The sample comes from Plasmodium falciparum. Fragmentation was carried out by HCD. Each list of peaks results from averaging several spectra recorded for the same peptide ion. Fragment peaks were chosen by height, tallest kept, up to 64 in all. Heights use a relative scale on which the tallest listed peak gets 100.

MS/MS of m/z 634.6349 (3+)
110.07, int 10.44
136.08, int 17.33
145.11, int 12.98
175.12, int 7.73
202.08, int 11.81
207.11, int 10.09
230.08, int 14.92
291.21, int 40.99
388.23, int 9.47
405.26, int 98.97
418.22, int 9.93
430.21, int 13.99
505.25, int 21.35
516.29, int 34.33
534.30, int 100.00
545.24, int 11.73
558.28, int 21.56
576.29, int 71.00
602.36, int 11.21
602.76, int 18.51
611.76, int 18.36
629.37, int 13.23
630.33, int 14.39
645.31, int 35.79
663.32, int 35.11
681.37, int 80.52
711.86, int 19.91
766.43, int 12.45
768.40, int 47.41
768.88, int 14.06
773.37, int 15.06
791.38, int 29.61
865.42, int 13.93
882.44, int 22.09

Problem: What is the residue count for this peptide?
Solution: The peptide is 14 residues long.

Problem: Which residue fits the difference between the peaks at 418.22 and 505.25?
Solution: A residue mass of 87.03, that of serine (S), matches the observed gap of 87.03.

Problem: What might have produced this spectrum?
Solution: (+144.10)-LC(+57.02)SASQNDNSFENK(+144.10) (99%)

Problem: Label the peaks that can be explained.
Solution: 145.11 -> tag ion; 202.08 -> int NS; 230.08 -> int ND; 291.21 -> y1; 388.23 -> y2-NH3; 405.26 -> y2; 418.22 -> b2; 505.25 -> b3; 516.29 -> y3-H2O; 534.30 -> y3; 558.28 -> b4-H2O; 576.29 -> b4; 645.31 -> b5-H2O; 663.32 -> b5; 681.37 -> y4; 768.40 -> y5; 773.37 -> b6-H2O; 791.38 -> b6; 865.42 -> y6-NH3; 882.44 -> y6

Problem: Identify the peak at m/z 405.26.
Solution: The signal at m/z 405.26 corresponds to y2, namely the last 2 residues (NK), charge 1+.

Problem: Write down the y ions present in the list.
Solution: y1, y2, y3, y4, y5 and y6.

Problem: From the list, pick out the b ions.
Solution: b2, b3, b4, b5 and b6.